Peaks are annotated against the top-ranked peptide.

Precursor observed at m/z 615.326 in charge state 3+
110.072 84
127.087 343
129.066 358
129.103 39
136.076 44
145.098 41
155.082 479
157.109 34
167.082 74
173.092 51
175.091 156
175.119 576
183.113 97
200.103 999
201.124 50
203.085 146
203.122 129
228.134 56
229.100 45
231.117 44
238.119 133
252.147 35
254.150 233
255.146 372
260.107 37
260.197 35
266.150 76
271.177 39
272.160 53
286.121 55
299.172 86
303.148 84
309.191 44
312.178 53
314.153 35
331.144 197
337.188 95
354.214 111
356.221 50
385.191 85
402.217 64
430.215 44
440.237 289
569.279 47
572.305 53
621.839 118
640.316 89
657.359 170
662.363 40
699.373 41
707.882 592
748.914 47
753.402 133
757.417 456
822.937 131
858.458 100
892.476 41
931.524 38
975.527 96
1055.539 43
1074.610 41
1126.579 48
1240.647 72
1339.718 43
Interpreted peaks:
ion	m/z
y1 +R	175.119
y2 +H	312.178
y3 +Q	440.237
y4 +E	569.279
y5 +A	640.316
y6 +L	753.402
y9^2 +AYR	572.305
y10^2 +V	621.839
y11^2 +A	657.359
y12^2 +T	707.882
y13^2 +V	757.417
y14^2 +M	822.937
y15^2 +A	858.458
b2 +GA	129.066
b3 +A	200.103
b4 +M	331.144
b5 +V	430.215
y1-H2O	157.109
y7-NH3	892.476
y8-NH3	1055.539
y9-NH3	1126.579
y12-NH3^2	699.373
a4	303.148
a5	402.217
internal-TA-CO	145.098
internal-TA-H2O	155.082
internal-TA	173.092
internal-AM-CO	175.091
internal-VT-H2O	183.113
internal-VT	201.124
internal-AM	203.085
internal-MV-CO	203.122
internal-MV	231.117
internal-VTA-H2O	254.150
internal-VTA	272.160
imm(H)	110.072
imm(Y)	136.076
Assignment: GAAMVTAVAYRLAEQHR - 99%
PTMs: none | Molecular formula: C79H130N26O23S | Share of listed intensity explained: 74% | Bond coverage: 13 of 16 | From protein: Hexokinase-1 (HK1, P19367) | Residues: 452-468 | Taxon: Homo sapiens

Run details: In terms of species, the sample is from Homo sapiens. The proteins underwent trypsin digestion. Dissociation method: HCD.